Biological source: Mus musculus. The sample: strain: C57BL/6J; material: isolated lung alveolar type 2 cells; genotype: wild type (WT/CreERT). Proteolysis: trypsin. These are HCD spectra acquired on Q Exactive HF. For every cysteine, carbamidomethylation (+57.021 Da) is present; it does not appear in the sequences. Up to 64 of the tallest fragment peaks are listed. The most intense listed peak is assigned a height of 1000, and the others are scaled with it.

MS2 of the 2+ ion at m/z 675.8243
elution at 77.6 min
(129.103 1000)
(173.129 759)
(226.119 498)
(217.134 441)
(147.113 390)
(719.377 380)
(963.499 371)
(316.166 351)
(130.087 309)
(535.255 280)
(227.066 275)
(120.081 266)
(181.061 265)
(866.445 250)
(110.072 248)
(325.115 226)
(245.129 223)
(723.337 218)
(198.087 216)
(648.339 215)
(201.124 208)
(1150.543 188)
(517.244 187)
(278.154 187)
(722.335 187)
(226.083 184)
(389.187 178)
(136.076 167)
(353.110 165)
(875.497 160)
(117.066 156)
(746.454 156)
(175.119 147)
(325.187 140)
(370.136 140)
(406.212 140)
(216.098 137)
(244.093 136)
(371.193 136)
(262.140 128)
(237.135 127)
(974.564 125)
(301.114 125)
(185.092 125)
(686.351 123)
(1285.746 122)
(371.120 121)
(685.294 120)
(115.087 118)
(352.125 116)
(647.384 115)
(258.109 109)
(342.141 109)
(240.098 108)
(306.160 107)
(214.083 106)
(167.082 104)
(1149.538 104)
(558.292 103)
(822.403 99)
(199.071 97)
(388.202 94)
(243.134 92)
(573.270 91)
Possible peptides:
1. QDGSPFAIEQMK (near certain, 99%)
Mods: none; Chemical formula: C58H91N15O20S; Theoretical neutral mass: 1349.6286 Da; Share of listed intensity explained: 47%; Source protein: 3-hydroxyisobutyryl-CoA hydrolase, mitochondrial (Hibch, Q8QZS1); Protein positions: 285-296; Order not fixed by the main ion series: Q1-D2
Peak assignments: 120.08 [F immonium], 129.10 [y1-18], 130.09 [y1-17], 147.11 [y1], 216.10 [a2], 226.08 [b2-18], 227.07 [b2-17], 244.09 [b2], 278.15 [y2], 301.11 [b3], 316.17 [internal PFA], 370.14 [b4-18], 371.12 [b4-17], 371.19 [internal IEQ], 388.20 [y3-18], 389.19 [y3-17], 406.21 [y3], 517.24 [y4-18], 535.26 [y4], 558.29 [internal PFAIE], 648.34 [y5], 685.29 [b7-18], 686.35 [internal PFAIEQ], 719.38 [y6], 866.45 [y7], 963.50 [y8]